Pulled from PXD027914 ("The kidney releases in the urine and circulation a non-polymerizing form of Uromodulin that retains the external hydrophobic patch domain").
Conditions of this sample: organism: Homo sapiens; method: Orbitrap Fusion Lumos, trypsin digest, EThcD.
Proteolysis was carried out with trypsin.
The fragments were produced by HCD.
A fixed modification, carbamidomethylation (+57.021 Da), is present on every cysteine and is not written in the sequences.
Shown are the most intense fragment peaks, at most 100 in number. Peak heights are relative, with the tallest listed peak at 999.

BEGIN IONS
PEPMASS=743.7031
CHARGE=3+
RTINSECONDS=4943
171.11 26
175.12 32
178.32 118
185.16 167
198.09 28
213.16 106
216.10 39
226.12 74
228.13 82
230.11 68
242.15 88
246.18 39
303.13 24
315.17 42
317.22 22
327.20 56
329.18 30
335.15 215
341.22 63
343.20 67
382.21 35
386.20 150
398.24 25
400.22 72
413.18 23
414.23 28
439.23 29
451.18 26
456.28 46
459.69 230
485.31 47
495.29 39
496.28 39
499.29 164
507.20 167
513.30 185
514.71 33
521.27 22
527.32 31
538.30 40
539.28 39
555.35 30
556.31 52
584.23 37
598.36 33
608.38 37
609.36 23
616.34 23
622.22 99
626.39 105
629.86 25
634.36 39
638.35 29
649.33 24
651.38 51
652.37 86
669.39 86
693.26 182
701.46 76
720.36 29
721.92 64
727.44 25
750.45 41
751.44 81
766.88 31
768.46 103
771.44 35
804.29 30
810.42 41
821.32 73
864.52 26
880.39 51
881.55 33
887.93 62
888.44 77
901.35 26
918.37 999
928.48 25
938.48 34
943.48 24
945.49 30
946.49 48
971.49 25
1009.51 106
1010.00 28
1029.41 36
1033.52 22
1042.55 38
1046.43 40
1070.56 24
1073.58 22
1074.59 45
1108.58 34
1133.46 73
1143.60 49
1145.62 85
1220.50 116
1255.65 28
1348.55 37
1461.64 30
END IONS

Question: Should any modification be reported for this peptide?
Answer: No modification to report.

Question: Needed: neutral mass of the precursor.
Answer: The neutral mass is 2228.087 Da, from (m/z − 1.00728) × 3.

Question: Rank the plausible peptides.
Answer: VLNAGTLVLQSSQPQADGDCR
Estimated probability: 0.99

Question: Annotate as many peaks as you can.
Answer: {"918.37": "y8+", "459.69": "y8++", "335.15": "y2+", "693.26": "y6+", "185.16": "a2+", "507.20": "y4+", "1220.50": "y11+", "213.16": "b2+", "768.46": "b8+", "622.22": "y5+", "242.15": "int. LQ", "669.39": "b7+", "652.37": "b7-NH3+", "228.13": "int. LN", "751.44": "b8-NH3+", "226.12": "int. QP", "821.32": "y7+", "1133.46": "y10+", "230.11": "int. AGT", "343.20": "int. AGTL", "341.22": "int. VLQ", "327.20": "b3+", "556.31": "b6+", "651.38": "b7-H2O+", "750.45": "b8-H2O+", "1046.43": "y9+", "538.30": "b6-H2O+", "539.28": "b6-NH3+", "216.10": "int. QS", "1348.55": "y12+", "584.23": "int. PQADGD", "1029.41": "y9-NH3+", "881.55": "b9+", "514.71": "y9-H2O++", "175.12": "y1+", "1461.64": "y13+", "329.18": "int. LQS", "804.29": "y7-NH3+", "198.09": "int. QS-H2O", "451.18": "y8-NH3++", "864.52": "b9-NH3+", "901.35": "y8-NH3+", "398.24": "b4+", "303.13": "int. QSS"}
Likely also present: VLSGVGGQYNFVAQGHALEGAR, 3+, precursor 744.05. Ions: b5+ 456.28, b6+ 513.30, y6+ 616.34, y8+ 810.42, y9+ 938.48, y10+ 1009.51, y11+ 1108.58, y12+ 1255.65